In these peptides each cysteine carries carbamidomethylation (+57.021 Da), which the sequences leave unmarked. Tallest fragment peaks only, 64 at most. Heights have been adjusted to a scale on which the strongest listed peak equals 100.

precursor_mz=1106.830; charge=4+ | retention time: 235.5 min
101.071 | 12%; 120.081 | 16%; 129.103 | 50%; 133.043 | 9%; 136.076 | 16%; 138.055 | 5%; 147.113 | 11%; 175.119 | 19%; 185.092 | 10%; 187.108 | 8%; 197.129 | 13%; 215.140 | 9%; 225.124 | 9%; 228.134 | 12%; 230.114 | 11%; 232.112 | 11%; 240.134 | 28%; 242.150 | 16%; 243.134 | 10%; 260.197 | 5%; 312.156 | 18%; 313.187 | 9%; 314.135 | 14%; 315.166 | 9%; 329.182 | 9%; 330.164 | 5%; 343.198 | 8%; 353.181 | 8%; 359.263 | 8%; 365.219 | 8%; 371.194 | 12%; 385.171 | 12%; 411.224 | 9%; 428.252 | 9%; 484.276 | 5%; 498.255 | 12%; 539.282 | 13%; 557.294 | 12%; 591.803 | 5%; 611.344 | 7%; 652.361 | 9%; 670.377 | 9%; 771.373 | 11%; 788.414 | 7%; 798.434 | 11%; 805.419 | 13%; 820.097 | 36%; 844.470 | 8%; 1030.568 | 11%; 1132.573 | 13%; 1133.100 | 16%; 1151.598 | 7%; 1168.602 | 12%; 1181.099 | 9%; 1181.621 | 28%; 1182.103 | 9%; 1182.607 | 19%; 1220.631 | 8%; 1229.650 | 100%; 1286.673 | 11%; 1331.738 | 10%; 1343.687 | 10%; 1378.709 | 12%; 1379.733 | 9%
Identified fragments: y1 +R 175.119; y7 805.419; y19++ 1132.573; y20++ +P 1181.099; y21++ +P 1229.650; y21+++ 820.097; y24++ +ANL 1378.709; b2 +EL 243.134; b3 +S 330.164; b5 +VQ 557.294; b6 +L 670.377; b7 +Q 798.434; b11 1182.607; y21-H2O++ 1220.631; b2-H2O 225.124; b3-H2O 312.156; b4-H2O 411.224; b5-H2O 539.282; b6-H2O 652.361; a2 215.140; int. PS 185.092; int. SV 187.108; int. VQ 228.134; int. TQ 230.114; int. QL 242.150; int. PTD 314.135; int. SVQ 315.166; int. LTQ 343.198; int. PTDA 385.171; int. LSVQ 428.252; int. PTDAL 498.255; Q immonium 101.071; F immonium 120.081; C(cam) immonium 133.043
Best match: ELSVQLQPTDALLCVANLPPSLTQQQFEELVRPFGSLER with an M+1 precursor, probability 85%
Chemical formula: C196H316N52O62S | Theoretical neutral mass: 4422.2893 Da | Bond coverage: 12 of 38 | Source protein: Ribonucleoprotein PTB-binding 1 (RAVER1, Q8IY67) | Taxon: Homo sapiens | Residues whose order the peaks leave open: E1-L2, V4-Q5, P8-A11, L12-V15, A16-L18, S21-R32, P33-E38

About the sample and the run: organism=Homo sapiens. Conditions of this sample: material: peripheral blood mononuclear cells; treatment: untreated control; extract: nuclear proteins; method: Q Exactive LC-MS/MS. Protease for the digest: trypsin. Fragmentation mode: HCD.